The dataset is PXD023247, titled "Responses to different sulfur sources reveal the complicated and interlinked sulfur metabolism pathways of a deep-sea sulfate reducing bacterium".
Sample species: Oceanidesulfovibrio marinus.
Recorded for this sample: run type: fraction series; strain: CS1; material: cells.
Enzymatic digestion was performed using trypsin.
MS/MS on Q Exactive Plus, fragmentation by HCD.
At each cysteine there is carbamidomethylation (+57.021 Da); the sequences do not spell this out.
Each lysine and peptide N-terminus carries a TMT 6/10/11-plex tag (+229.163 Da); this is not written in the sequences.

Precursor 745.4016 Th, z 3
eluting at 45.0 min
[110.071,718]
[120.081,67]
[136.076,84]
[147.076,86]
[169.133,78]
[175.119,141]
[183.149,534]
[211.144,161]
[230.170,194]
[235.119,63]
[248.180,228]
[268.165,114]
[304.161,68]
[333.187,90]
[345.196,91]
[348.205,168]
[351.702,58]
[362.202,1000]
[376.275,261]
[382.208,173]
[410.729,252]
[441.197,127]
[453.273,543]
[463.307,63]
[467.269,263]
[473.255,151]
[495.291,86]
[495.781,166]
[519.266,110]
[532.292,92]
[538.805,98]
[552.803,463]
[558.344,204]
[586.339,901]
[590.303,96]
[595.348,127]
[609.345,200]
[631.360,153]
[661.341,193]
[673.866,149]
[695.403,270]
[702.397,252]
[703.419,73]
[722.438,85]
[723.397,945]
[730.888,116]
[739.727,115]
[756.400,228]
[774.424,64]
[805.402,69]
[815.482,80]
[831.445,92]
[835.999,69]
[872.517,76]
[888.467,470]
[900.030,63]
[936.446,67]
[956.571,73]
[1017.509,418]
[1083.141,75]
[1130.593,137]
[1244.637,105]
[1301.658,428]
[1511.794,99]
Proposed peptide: DAGLHPIGNLEGGIAAWTGR
Estimated confidence: near certain, 99%
Next best: none found
Mods: only the fixed ones
Molecular formula: C96[13C]4H157N28[15N]O29
Theoretical neutral mass: 2233.1807 Da
Share of listed intensity explained: 77%
Backbone bonds with an ion: 17 of 19
Source protein: Sulfurtransferase (DQK91_03930, A0A6P1ZP91)
Residues: 90-109
Precursor neutral mass: 2233.183 Da
Order not fixed by the main ion series: A2-G3, T18-G19
Interpreted peaks:
[110.071,718] <H immonium>
[120.081,67] <none>
[136.076,84] <none>
[147.076,86] <none>
[169.133,78] <none>
[175.119,141] <y_1+>
[183.149,534] <int(PI-CO)>
[211.144,161] <int(PI)>
[230.170,194] <cleaved tag>
[235.119,63] <int(HP)>
[248.180,228] <none>
[268.165,114] <int(PIG)>
[304.161,68] <none>
[333.187,90] <y_3+>
[345.196,91] <b_1+>
[348.205,168] <int(LHP)>
[351.702,58] <none>
[362.202,1000] <b_5++>
[376.275,261] <none>
[382.208,173] <int(PIGN)>
[410.729,252] <b_6++>
[441.197,127] <none>
[453.273,543] <none>
[463.307,63] <none>
[467.269,263] <b_7++>
[473.255,151] <b_3+>
[495.291,86] <int(PIGNL)>
[495.781,166] <b_8++>
[519.266,110] <y_4+>
[532.292,92] <none>
[538.805,98] <none>
[552.803,463] <b_9++>
[558.344,204] <a_4+>
[586.339,901] <b_4+>
[590.303,96] <y_5+>
[595.348,127] <none>
[609.345,200] <b_10++>
[631.360,153] <none>
[661.341,193] <y_6+>
[673.866,149] <b_11++>
[695.403,270] <a_5+>
[702.397,252] <none>
[703.419,73] <none>
[722.438,85] <none>
[723.397,945] <b_5+>
[730.888,116] <b_13++>
[739.727,115] <prec-NH3+++>
[756.400,228] <y_15++>
[774.424,64] <y_7+>
[805.402,69] <none>
[815.482,80] <none>
[831.445,92] <y_8+>
[835.999,69] <none>
[872.517,76] <none>
[888.467,470] <y_9+>
[900.030,63] <none>
[936.446,67] <none>
[956.571,73] <none>
[1017.509,418] <y_10+>
[1083.141,75] <none>
[1130.593,137] <y_11+>
[1244.637,105] <y_12+>
[1301.658,428] <y_13+>
[1511.794,99] <y_15+>